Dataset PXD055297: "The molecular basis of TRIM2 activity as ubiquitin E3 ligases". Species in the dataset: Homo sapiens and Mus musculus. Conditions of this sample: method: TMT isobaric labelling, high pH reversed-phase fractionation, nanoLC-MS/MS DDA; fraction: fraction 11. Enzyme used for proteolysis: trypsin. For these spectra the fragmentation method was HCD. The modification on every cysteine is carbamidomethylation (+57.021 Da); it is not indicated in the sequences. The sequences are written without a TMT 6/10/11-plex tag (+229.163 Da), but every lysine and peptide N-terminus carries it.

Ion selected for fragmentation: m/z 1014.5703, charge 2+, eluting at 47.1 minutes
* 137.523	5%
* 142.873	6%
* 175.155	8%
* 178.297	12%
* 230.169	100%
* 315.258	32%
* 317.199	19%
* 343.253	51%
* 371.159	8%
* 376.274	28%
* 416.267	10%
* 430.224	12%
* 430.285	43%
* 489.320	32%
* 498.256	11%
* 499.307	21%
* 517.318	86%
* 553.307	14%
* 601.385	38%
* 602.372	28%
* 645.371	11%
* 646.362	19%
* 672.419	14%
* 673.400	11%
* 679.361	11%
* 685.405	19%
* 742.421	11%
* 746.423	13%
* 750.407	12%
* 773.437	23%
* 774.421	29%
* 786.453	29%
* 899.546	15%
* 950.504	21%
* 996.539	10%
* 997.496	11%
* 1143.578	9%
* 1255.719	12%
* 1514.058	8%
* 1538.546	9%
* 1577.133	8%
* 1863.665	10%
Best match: SVTQQPGSEVIAPQ[Deamidated]K
Confidence in the match: 35%
Competing matches: anything else [65%]
Observed mass: 2027.126 Da
Annotation:
230.169: tag ion
317.199: b1
376.274: y1
416.267: b2
489.320: a3
499.307: b3-H2O
517.318: b3
602.372: y3
645.371: b4
673.400: y4
773.437: b5
996.539: b8-H2O
997.496: b8-NH3
1143.578: b9
1255.719: y10